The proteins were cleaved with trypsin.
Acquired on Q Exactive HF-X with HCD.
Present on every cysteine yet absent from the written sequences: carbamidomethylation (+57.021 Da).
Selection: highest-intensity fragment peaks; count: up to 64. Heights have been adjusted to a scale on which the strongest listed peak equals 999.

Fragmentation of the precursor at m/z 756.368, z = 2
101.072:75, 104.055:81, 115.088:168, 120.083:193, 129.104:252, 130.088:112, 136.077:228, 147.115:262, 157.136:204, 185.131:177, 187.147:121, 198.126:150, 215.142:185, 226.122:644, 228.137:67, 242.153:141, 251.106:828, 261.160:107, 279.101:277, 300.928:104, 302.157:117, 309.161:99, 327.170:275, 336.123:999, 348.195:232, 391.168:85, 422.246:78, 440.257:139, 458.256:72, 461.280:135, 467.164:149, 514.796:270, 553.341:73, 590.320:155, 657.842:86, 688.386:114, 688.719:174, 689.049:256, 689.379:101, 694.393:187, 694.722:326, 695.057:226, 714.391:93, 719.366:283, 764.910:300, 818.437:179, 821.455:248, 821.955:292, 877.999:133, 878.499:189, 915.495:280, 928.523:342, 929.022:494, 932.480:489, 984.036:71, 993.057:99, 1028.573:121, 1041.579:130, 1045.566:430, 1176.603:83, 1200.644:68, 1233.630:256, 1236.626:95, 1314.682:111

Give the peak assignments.
y1: 147.12
y2: 261.16
y3: 348.20
y4: 461.28
y5: 590.32
y6: 719.37
y7: 818.44
y8: 932.48
y9: 1045.57
y10: 1176.60
y11: 1233.63
b2: 279.10
b3: 336.12
b4: 467.16
y1-H2O: 129.10
y1-NH3: 130.09
a2: 251.11
int(GML): 302.16
imm(M): 104.06
imm(Y): 136.08

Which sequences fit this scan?
DYGMLNVEELSNK
Confidence in the match: 99%

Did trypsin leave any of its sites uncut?
None.

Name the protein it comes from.
Helix-turn-helix domain-containing protein (RAK27_13735, A0AAW9K681, Carnobacterium maltaromaticum), residues 190 to 202.

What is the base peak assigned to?
For m/z 336.123, the assignment is b3: the first 3 residues (DYG), charge 1+.

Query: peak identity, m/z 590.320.
m/z 590.320 is y5: the last 5 residues (ELSNK), charge 1+.